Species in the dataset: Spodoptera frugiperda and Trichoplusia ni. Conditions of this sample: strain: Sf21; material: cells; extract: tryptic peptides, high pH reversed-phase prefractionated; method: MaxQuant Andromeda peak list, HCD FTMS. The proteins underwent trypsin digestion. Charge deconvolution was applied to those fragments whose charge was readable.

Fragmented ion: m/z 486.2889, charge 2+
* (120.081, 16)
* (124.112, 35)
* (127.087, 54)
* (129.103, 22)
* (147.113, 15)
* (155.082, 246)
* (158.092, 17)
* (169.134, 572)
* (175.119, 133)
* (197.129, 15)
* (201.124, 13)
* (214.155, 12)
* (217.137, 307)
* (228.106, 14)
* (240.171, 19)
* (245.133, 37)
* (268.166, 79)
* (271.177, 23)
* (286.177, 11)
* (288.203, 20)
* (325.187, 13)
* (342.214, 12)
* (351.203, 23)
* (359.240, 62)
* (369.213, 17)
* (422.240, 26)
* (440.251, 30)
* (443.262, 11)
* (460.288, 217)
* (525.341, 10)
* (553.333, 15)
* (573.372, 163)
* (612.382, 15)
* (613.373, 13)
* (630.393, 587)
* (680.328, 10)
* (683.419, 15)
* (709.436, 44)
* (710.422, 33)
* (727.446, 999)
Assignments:
127.087: int PG-CO
155.082: int PG
158.092: y1-NH3
175.119: y1
217.137: a2
245.133: b2
268.166: int PGL
271.177: y2-NH3
286.177: int LTA
288.203: y2
342.214: y3-NH3
359.240: y3
369.213: int PGLT
440.251: int PGLTA
443.262: y4-NH3
460.288: y4
553.333: int PGLTAL
573.372: y5
612.382: y6-H2O
613.373: y6-NH3
630.393: y6
709.436: y7-H2O
710.422: y7-NH3
727.446: y7
Peptide candidates:
* LMPGLTALR | confident
Modified residues: none | Explained intensity: 79% | Backbone bonds with an ion: 7 of 8 | Measured neutral mass: 970.563 Da | Residues whose order the peaks leave open: L1-M2